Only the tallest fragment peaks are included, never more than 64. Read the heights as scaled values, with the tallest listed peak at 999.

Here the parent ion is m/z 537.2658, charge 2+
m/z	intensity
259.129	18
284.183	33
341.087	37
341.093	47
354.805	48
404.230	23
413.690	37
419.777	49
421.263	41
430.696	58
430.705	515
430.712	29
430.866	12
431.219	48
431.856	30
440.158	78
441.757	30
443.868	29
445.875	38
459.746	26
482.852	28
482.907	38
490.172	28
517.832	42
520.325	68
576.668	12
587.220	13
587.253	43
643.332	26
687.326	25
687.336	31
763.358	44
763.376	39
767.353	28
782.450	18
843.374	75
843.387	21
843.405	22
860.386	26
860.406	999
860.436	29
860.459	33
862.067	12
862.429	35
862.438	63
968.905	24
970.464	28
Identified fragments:
341.09 int PY[Phospho]
404.23 y3-17
421.26 y3
430.71 y6^2+
440.16 int VPY[Phospho]
490.17 int Y[Phospho]VF
520.33 y4
763.36 y5
843.37 y6-17
860.41 y6
Putative IDs:
1) NVPY[Phospho]VFVR, probability 99%
Mods: phosphorylation on Y4
Calculated monoisotopic mass: 1072.5107 Da
Share of listed intensity explained: 62%
Protein match: NHP2-like protein 1 (SNU13, P55769)
Residues: 77-84
Taxon: Homo sapiens
Neutral mass: 1072.517 Da
Order not fixed by the main ion series: N1-V2, F6-R8

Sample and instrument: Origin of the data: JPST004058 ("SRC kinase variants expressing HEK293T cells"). The sample was prepared from Homo sapiens. Enzymatic digestion was performed using trypsin.